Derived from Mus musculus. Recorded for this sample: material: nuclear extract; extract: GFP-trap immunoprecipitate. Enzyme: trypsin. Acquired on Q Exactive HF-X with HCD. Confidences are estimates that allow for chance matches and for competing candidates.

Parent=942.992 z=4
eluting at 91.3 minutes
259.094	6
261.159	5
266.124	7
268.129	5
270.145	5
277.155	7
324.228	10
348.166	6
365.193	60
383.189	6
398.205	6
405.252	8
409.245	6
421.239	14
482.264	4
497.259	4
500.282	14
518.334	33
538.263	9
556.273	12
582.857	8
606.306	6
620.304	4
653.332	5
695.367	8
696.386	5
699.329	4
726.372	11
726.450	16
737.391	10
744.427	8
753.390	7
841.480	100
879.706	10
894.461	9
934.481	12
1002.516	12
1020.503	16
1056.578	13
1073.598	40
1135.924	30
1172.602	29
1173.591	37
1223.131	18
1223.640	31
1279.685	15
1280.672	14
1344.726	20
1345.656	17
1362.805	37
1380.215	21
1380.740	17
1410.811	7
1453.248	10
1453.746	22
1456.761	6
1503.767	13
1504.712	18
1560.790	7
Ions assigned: y6 726.450; y12 1410.811; y19++ 1173.591; y20++ 1223.131; y21++ 1279.685; y24++ 1453.248; y25++ 1503.767; b3 365.193; b11++ 606.306; b3-NH3 348.166; b9-H2O++ 497.259; y20++ iso1 1223.640; y24++ iso1 1453.746
Interpretation: VHQPSTLTFAELVDDYEHYIKEGLEKPVEIIR
Posterior probability: 90%
Intensity explained: 27%
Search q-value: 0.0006
Protein: Probable ATP-dependent RNA helicase DDX20 (Ddx20, Q9JJY4)
Probable second peptide in the scan: ASPATQPPPLLPPSTPGPDATVVGSAPTPLLPPSATAAVK, charge 4, m/z 943.02; its peaks: b6 556.273; y8 744.427; y9 841.480; b11 1073.598